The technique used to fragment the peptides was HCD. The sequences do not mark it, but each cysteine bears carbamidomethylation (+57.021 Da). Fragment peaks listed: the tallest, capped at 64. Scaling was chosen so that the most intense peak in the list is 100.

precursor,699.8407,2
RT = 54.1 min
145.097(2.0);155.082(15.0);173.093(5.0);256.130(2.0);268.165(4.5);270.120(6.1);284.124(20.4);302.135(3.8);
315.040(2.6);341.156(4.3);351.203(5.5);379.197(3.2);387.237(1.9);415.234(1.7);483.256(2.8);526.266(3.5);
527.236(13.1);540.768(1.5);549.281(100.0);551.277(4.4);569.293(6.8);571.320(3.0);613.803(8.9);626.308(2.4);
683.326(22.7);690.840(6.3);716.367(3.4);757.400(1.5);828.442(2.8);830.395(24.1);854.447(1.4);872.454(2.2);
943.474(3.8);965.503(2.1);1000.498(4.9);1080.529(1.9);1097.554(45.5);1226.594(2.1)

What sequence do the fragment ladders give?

The 2+ precursor at m/z 699.8407 corresponds to a neutral mass of 1397.667 Da.

Take water plus a proton (19.018) as the start and read the y series from the C-terminus:
y2 270.120: +251.102 = a gap that fits H + N (order open)
y3 341.156: +71.036 = A
y4 527.236: +186.080 = W
y5 626.308: +99.072 = V
y6 683.326: +57.018 = G
y7 830.395: +147.069 = F
y8 943.474: +113.079 = L/I
y9 1000.498: +57.024 = G
y10 1097.554: +97.056 = P
y11 1226.594: +129.040 = E
Last y -> MH+ (whole peptide): 172.08 = a gap that fits A + T (order open)

The b ladder begins at 1.007 (a proton) and is read from the N-terminus:
b2 173.093: +172.086 = a gap that fits A + T (order open)
b3 302.135: +129.042 = E
b 569.293: +267.158 = unidentified residues
b 716.367: +147.074 = F
b 872.454: +156.087 = a gap that fits R, or G + V (order open)

From these steps alone: (172.086 Da)EPGLFGVWA(251.102 Da). Any L could be I.

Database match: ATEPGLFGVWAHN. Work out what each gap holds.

172.086 = AT (calculated 172.085)
251.102 = HN (calculated 251.102)
Total: 1397.673 Da calculated, 1397.667 Da from the precursor.

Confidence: high, 99%
Ions assigned: {"a(2)": 145.097, "b(2)-18": 155.082, "b(2)": 173.093, "int PGL": 268.165, "y(2)": 270.120, "b(3)-18": 284.124, "b(3)": 302.135, "y(3)": 341.156, "int PGLF": 415.234, "y(4)": 527.236, "y(10)-17^2": 540.768, "y(10)^2": 549.281, "b(6)-18": 551.277, "b(6)": 569.293, "int PGLFGV": 571.320, "y(11)^2": 613.803, "y(5)": 626.308, "y(6)": 683.326, "parent-18^2": 690.840, "b(7)": 716.367, "y(7)": 830.395, "b(9)-18": 854.447, "b(9)": 872.454, "y(8)": 943.474, "y(9)": 1000.498, "y(10)-17": 1080.529, "y(10)": 1097.554, "y(11)": 1226.594}